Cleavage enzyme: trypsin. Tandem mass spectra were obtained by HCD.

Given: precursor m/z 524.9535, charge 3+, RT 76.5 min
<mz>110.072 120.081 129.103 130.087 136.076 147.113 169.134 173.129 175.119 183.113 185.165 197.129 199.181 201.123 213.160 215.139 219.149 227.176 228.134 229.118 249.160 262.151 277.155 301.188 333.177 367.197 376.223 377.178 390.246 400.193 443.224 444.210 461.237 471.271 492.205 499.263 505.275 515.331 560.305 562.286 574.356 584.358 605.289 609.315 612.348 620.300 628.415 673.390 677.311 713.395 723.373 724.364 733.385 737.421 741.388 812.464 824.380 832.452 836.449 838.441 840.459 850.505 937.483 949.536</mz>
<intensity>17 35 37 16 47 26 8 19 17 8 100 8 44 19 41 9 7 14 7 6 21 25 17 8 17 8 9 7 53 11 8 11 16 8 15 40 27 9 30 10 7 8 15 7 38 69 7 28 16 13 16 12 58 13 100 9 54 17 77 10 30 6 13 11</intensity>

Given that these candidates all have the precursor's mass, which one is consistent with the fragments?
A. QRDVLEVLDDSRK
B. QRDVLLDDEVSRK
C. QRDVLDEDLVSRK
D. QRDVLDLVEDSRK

A, i.e. QRDVLEVLDDSRK.

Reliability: 90%
Peak identities:
- 741.388: b6
- 620.300: y5
- 733.385: y6
- 390.246: y3
- 499.263: b4
- 612.348: b5
- 129.103: y1-H2O
- 840.459: b7
- 505.275: y4
- 147.113: y1
- 832.452: y7
- 130.087: y1-NH3
- 723.373: b6-H2O
- 713.395: a6
- 724.364: b6-NH3
- 400.193: b3
- 812.464: a7
- 367.197: y6^2+
- 471.271: a4